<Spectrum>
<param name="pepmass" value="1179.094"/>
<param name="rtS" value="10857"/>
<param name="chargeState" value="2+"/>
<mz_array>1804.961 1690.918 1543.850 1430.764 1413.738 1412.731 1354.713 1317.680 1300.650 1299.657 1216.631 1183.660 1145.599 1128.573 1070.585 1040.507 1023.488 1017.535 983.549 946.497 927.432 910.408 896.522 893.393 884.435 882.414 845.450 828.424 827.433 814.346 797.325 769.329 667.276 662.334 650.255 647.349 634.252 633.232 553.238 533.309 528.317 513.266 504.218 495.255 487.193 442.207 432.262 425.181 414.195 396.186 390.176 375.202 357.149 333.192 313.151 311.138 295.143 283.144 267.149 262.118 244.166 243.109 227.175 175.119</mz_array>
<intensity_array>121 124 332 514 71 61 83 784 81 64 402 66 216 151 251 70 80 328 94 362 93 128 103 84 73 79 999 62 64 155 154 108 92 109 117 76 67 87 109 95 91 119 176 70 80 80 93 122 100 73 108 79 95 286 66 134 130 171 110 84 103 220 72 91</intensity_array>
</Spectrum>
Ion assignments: 227.175 (int LL), 243.109 (int NQ), 262.118 (int FN), 283.144 (a2), 295.143 (int PTN-H2O), 311.138 (b2), 313.151 (int PTN), 333.192 (y2), 357.149 (int NQN), 375.202 (int NFL), 390.176 (int FNQ), 414.195 (int TPTN), 425.181 (b3), 432.262 (y3), 504.218 (int FNQN), 513.266 (int PTNTV), 533.309 (y4), 553.238 (b4), 647.349 (y5), 650.255 (b5-NH3), 667.276 (b5), 797.325 (b6-NH3), 814.346 (b6), 827.433 (y7-H2O), 828.424 (y7-NH3), 845.450 (y7), 910.408 (b7-NH3), 927.432 (b7), 946.497 (y8), 1017.535 (y9), 1023.488 (b8-NH3), 1040.507 (b8), 1128.573 (y10-NH3), 1145.599 (y10), 1216.631 (y11), 1299.657 (y12-H2O), 1300.650 (y12-NH3), 1317.680 (y12), 1413.738 (y13-NH3), 1430.764 (y13), 1543.850 (y14), 1690.918 (y15), 1804.961 (y16)
Call: YFNQNFLLTAQATPTNTVWK
Certainty: firm
Lower-ranked matches: none
Calculated monoisotopic mass: 2356.1852 Da
Bonds covered: 16 of 19
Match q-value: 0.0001
Source protein: NTF2-related export protein (NXT2, A0A674HCV4)
Organism: Taeniopygia guttata

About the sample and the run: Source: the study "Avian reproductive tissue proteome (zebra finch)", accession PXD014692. Species sampled: Taeniopygia guttata. The sample: run type: fraction series; extract: RIPA buffer protein extract, SDS-PAGE in-gel tryptic digest. Digest: trypsin. Instrument and fragmentation method: Q Exactive, HCD.